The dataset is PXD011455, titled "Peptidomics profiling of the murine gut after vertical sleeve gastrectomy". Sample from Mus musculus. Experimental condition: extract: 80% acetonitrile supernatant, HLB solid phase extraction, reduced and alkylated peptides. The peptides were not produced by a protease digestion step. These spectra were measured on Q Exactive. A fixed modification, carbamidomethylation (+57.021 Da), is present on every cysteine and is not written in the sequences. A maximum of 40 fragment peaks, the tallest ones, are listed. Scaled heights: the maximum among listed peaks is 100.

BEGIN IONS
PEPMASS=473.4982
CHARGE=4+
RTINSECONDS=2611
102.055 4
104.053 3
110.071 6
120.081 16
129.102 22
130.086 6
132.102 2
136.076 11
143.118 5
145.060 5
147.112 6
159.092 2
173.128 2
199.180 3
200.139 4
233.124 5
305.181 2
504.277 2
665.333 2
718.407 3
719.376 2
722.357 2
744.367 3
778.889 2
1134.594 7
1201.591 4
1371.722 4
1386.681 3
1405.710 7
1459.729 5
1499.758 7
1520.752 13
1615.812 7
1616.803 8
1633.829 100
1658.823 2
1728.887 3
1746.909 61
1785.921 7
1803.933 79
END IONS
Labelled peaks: 147.112 y1 +K, 305.181 y3 +GT, 504.277 y5 +AQ, 1134.594 y10, 1405.710 y12 +RD, 1520.752 y13 +D, 1633.829 y14 +L, 1746.909 y15 +I, 1803.933 y16 +G, 145.060 b2 +SG, 129.102 y1-H2O, 130.086 y1-NH3, 1615.812 y14-H2O, 1616.803 y14-NH3, 1728.887 y15-H2O, 1785.921 y16-H2O, 102.055 imm(E), 104.053 imm(M)
Candidate sequences:
#1 SGILDRDTMRELAQGTK [almost certain, 99%]
PTMs: none
Chemical formula: C77H135N25O28S
Precursor mass error: +0.4 ppm
Intensity explained: 78%
Backbone bonds with an ion: 9 of 16
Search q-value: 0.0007
From protein: Epiplakin (Eppk1, Q8R0W0)
Organism: Mus musculus
Order taken from the database: R6-D7, T8-L12, A13-Q14, G15-T16